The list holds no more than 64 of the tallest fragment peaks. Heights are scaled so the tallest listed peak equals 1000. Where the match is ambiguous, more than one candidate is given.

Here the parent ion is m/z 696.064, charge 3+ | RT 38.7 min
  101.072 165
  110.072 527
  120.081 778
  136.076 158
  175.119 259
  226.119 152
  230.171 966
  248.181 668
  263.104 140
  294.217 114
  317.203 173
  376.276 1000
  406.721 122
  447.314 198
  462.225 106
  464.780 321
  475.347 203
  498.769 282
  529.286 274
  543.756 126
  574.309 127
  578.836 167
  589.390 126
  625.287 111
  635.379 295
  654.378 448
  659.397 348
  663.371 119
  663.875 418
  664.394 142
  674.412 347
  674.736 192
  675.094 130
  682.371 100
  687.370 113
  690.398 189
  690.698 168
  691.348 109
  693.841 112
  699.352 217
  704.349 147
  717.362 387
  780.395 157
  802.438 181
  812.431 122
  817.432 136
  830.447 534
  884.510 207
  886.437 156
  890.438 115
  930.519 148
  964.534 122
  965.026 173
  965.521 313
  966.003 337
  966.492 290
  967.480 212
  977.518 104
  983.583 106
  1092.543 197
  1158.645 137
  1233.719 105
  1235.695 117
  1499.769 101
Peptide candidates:
1. [+229.1629]-K[+229.1629]PEDEVLIC[+57.0215]IQQR	0.75
Peak identities:
175.119: y1
704.349: y5
817.432: y6
930.519: y7
1158.645: y9
1499.769: y12
294.217: b1²⁺
464.780: b4²⁺
578.836: b6²⁺
635.379: b7²⁺
690.398: p-NH3³⁺
101.072: immonium Q
230.171: cleaved tag

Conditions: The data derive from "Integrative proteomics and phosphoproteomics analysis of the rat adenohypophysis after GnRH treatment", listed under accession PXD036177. The sample originates from Rattus norvegicus. The sample: material: adenohypophysis; multiplexed conditions: negative control and GnRH (gonadorelin) treated. Digestion protease: trypsin. Instrument: Q Exactive HF; fragmentation: HCD.